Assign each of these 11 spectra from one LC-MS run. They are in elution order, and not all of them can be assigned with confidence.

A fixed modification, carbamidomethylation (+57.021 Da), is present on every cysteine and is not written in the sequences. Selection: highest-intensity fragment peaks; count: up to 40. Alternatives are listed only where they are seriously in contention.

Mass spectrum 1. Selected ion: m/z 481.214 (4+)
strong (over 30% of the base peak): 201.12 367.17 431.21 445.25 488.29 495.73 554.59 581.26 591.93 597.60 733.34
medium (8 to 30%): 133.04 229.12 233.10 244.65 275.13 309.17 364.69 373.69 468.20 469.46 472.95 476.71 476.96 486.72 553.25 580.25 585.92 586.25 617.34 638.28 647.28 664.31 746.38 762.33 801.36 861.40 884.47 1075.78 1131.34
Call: MERETNGNEDEEGRQK
Confidence: 99%
Mods: none | Molecular formula: C73H120N26O33S | Theoretical neutral mass: 1920.8232 Da | Explained intensity: 52% | Residues whose order the peaks leave open: R3-T5, G7-N8, G13-K16
Ions assigned: {"488.29": "y4", "244.65": "y4^2+", "617.34": "y5", "309.17": "y5^2+", "746.38": "y6", "373.69": "y6^2+", "861.40": "y7", "431.21": "y7^2+", "495.73": "y8^2+", "581.26": "y10^2+", "638.28": "y11^2+", "554.59": "y14^3+", "597.60": "y15^3+", "647.28": "b5", "364.69": "y6-18^2+", "486.72": "y8-18^2+", "233.10": "a2", "476.71": "parent-18^4+", "476.96": "parent-17^4+"}

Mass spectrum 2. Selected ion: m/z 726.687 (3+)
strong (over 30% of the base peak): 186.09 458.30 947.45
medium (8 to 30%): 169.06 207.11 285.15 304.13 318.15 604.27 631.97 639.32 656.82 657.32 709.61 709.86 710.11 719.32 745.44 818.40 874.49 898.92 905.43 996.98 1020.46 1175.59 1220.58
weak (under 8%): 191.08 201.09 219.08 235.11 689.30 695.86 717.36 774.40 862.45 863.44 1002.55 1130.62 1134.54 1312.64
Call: GQVPSSFYHGANQELDLSTK
Confidence: 90%
Mods: none | Molecular formula: C95H144N26O33 | Theoretical neutral mass: 2177.0389 Da | Explained intensity: 48% | Residues whose order the peaks leave open: G1-Q2, S5-Y8, G10-K20
Ions assigned: {"1175.59": "y11", "1312.64": "y12", "656.82": "y12^2+", "898.92": "y16^2+", "947.45": "y17^2+", "631.97": "y17^3+", "996.98": "y18^2+", "186.09": "b2", "285.15": "b3", "169.06": "b2-17", "207.11": "SF-28 internal", "235.11": "SF internal", "657.32": "y12^2+ M+1"}

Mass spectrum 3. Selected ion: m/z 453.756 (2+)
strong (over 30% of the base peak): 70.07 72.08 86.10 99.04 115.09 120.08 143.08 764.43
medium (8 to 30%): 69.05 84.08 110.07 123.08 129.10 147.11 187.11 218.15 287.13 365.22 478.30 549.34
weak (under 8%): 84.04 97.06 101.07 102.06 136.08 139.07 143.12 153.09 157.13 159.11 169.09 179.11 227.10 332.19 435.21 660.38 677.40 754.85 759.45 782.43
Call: [Carbamyl]-VSQALFAK
Confidence: 99%
Mods: carbamylation on the N-terminus | Molecular formula: C41H67N11O12 | Theoretical neutral mass: 905.4971 Da | Explained intensity: 71% | Residues whose order the peaks leave open: none
Ions assigned: {"147.11": "y1", "218.15": "y2", "365.22": "y3", "478.30": "y4", "549.34": "y5", "677.40": "y6", "764.43": "y7", "143.08": "b1", "129.10": "y1-18", "660.38": "y6-17", "115.09": "a1", "287.13": "SQA internal", "332.19": "ALF internal", "72.08": "Imm-V", "84.04": "Imm-Q-17", "84.08": "Imm-K-17", "86.10": "Imm-L/I", "101.07": "Imm-Q", "120.08": "Imm-F"}

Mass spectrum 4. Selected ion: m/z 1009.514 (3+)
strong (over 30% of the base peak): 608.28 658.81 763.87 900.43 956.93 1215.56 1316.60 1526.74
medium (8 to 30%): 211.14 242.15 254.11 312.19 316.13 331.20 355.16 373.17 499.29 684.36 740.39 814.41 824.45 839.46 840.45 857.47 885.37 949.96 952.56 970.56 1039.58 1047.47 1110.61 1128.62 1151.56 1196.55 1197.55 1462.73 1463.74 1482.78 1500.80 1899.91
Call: IQSGITGTVISAPSSTPITPAM[Oxidation]PLDEDPSK
Confidence: 90%
Mods: oxidation on M22 | Molecular formula: C130H216N32O48S | Theoretical neutral mass: 3025.5165 Da | Explained intensity: 78% | Residues whose order the peaks leave open: I1-Q2, S3-V9, S11-A12, P13-S15, P17-I18, P20-A21, P23-D27, P28-K30
Ions assigned: {"331.20": "y3", "900.43": "y8", "1047.47": "y9", "1215.56": "y11", "608.28": "y11^2+", "1316.60": "y12", "658.81": "y12^2+", "1526.74": "y14", "763.87": "y14^2+", "814.41": "y15^2+", "949.96": "y18^2+", "242.15": "b2", "857.47": "b9", "970.56": "b10", "1128.62": "b12", "1500.80": "b16", "1151.56": "y11-64", "1197.55": "y11-18", "740.39": "b8-18", "839.46": "b9-18", "1039.58": "b11-18", "1110.61": "b12-18", "1482.78": "b16-18", "211.14": "PI internal", "312.19": "TPI internal", "316.13": "PAM[Oxidation] internal", "373.17": "PSST internal"}

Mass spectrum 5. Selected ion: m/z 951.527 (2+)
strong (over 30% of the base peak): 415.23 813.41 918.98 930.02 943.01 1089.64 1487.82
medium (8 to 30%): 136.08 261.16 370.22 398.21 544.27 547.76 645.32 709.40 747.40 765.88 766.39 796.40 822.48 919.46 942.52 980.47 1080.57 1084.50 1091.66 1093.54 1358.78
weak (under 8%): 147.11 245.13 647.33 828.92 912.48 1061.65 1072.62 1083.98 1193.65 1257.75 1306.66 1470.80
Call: [Carbamyl]-GLRPLELPAVPATEPGNK
Confidence: 99%
Mods: carbamylation on the N-terminus | Molecular formula: C84H140N24O26 | Theoretical neutral mass: 1901.0371 Da | Explained intensity: 65% | Residues whose order the peaks leave open: G1-R3, P4-E6, P8-A9, P11-A12, P15-G16
Ions assigned: {"147.11": "y1", "261.16": "y2", "415.23": "y4", "544.27": "y5", "645.32": "y6", "813.41": "y8", "912.48": "y9", "1080.57": "y11", "1193.65": "y12", "370.22": "b3", "709.40": "b6", "822.48": "b7", "1089.64": "b10", "1358.78": "b13", "1487.82": "b14", "398.21": "y4-17", "1072.62": "b10-17", "1470.80": "b14-17", "1061.65": "a10", "942.52": "parent-18^2+", "943.01": "parent-17^2+"}

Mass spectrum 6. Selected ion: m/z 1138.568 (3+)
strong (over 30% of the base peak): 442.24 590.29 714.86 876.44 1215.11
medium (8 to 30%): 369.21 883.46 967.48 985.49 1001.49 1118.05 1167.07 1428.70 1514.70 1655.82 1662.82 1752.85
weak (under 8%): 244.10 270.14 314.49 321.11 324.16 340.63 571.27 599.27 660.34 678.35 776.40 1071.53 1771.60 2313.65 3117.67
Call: SLSVPGSEDIPPPPTTSPPEPPYSTPPVPSSSGR
Confidence: 60%
Other contenders: something unlisted (40%)
Ions assigned: {"590.29": "y6", "883.46": "y9", "442.24": "y9^2+", "1071.53": "y11", "1428.70": "y14", "714.86": "y14^2+", "876.44": "y17^2+", "1118.05": "y22^2+", "1215.11": "y24^2+", "985.49": "b10", "1662.82": "b17", "270.14": "b3-18", "369.21": "b4-18", "967.48": "b10-18", "324.16": "PPE internal"}

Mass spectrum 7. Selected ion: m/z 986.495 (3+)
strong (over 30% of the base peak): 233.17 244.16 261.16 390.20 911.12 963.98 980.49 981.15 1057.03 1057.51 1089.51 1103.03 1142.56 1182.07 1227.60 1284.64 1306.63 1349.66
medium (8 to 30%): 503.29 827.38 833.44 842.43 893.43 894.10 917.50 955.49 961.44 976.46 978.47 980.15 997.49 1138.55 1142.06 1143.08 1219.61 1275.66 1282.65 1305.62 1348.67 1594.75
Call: FLELGNGLGEGEGPSSHPLGFHFPVHPK at M+1
Confidence: 75%
Other contenders: FLELGN[Deamidated]GLGEGEGPSSHPLGFHFPVHPK (15%)
Deamidation and a 13C precursor both add about 1 Da.
Ions assigned, assuming the first: {"244.16": "y2", "842.43": "y15^2+", "963.98": "y18^2+", "1057.03": "y20^2+", "1142.06": "y22^2+", "1227.60": "y24^2+", "1348.67": "y26^2+", "261.16": "b2", "390.20": "b3", "503.29": "b4", "833.44": "y15-18^2+", "1182.07": "b23-17^2+", "233.17": "a2", "980.15": "parent-18^3+", "980.49": "parent-17^3+", "1142.56": "y22^2+ M+1"}

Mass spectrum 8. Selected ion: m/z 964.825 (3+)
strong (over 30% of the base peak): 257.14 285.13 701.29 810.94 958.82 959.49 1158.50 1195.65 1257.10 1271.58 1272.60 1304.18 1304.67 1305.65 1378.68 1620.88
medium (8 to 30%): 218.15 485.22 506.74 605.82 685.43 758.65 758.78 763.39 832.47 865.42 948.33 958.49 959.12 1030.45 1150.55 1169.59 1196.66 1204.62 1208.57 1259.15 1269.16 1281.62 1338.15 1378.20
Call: HFAESETLDQLPLTNPEHFGTPVIAK at M+1
Confidence: 90%
Mods: none | Molecular formula: C131H199N33O41 | Theoretical neutral mass: 2890.4501 Da | Explained intensity: 60% | Residues whose order the peaks leave open: H1-F2, A3-E4, S5-E6, T7-D9, P12-N15, P16-F19, G20-I24, A25-K26
Ions assigned: {"218.15": "y2", "685.43": "y7", "1195.65": "y11", "1620.88": "y15", "810.94": "y15^2+", "1304.18": "y24^2+", "285.13": "b2", "485.22": "b4", "701.29": "b6", "1030.45": "b9", "1158.50": "b10", "1271.58": "b11", "1272.60": "b23-17^2+", "257.14": "a2", "958.49": "parent-18^3+", "958.82": "parent-17^3+", "1304.67": "y24^2+ M+1"}

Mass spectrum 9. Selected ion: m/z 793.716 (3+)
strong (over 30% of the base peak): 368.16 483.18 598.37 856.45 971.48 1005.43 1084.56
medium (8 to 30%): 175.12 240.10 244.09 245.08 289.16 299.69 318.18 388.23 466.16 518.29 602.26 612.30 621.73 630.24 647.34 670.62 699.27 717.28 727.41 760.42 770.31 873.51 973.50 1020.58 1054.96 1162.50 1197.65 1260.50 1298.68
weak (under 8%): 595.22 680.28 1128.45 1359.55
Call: Q[Deamidated]QQDFSASSTTILDEEPIVNR
Confidence: 65%
Other contenders: QQQ[Deamidated]DFSASSTTILDEEPIVNR (15%); QQQDFSASSTTILDEEPIVNR at M+1 (10%); QQ[Deamidated]QDFSASSTTILDEEPIVNR (10%)
Ions assigned, assuming the first: {"175.12": "y1", "289.16": "y2", "388.23": "y3", "598.37": "y5", "299.69": "y5^2+", "727.41": "y6", "856.45": "y7", "971.48": "y8", "1084.56": "y9", "1197.65": "y10", "1298.68": "y11", "240.10": "b2-18", "368.16": "b3-18", "483.18": "b4-18", "717.28": "b6-18", "244.09": "QD internal", "245.08": "DE internal"}

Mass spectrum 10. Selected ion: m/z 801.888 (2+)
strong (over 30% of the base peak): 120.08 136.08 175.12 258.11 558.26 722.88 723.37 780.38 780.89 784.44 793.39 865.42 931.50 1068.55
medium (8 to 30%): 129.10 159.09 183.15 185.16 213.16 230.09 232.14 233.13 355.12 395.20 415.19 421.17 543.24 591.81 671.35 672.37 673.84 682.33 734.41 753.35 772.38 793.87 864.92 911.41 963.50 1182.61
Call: [Carbamyl]-DVYNHFLLYYGR
Confidence: 99%
Mods: carbamylation on the N-terminus | Molecular formula: C76H103N19O20 | Theoretical neutral mass: 1601.7627 Da | Explained intensity: 53% | Residues whose order the peaks leave open: none
Ions assigned: {"175.12": "y1", "232.14": "y2", "395.20": "y3", "558.26": "y4", "671.35": "y5", "784.44": "y6", "931.50": "y7", "1068.55": "y8", "1182.61": "y9", "591.81": "y9^2+", "722.88": "y11^2+", "258.11": "b2", "421.17": "b3", "793.39": "parent-17^2+", "120.08": "Imm-F", "136.08": "Imm-Y"}

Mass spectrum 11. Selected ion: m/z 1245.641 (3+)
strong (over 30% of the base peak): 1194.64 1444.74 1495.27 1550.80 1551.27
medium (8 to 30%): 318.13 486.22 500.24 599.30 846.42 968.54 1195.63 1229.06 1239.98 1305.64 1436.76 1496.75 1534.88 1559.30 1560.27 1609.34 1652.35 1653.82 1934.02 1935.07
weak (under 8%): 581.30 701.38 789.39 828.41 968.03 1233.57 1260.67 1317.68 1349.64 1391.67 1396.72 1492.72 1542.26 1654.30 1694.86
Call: TTDLSVQTPSADLEVQDGQVDVKLPEGPLPEGASLK at M+1
Confidence: 90%
Mods: none | Molecular formula: C161H265N41O60 | Theoretical neutral mass: 3732.8945 Da | Explained intensity: 54% | Residues whose order the peaks leave open: T1-D3, S5-V6, P9-D21, V22-L24, P25-E26, G27-L29, P30-K36
Ions assigned: {"701.38": "y7", "968.54": "y10", "1194.64": "y12", "1534.88": "y15", "1444.74": "y28^2+", "1495.27": "y29^2+", "1559.30": "y30^2+", "1652.35": "y32^2+", "318.13": "b3", "846.42": "b8", "1550.80": "y30-17^2+", "500.24": "b5-18", "599.30": "b6-18", "828.41": "b8-18"}

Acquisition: Source species: Homo sapiens. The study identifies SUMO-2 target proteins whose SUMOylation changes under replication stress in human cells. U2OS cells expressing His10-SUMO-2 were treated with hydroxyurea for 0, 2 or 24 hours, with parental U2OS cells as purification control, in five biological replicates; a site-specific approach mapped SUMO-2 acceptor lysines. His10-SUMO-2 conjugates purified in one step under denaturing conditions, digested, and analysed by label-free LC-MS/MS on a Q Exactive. The sample: strain: U2OS; treatment: hydroxyurea; time: 24 h; extract: His10-SUMO-2 conjugate purification (denaturing). The protease used was trypsin. The experiment used HCD for fragmentation.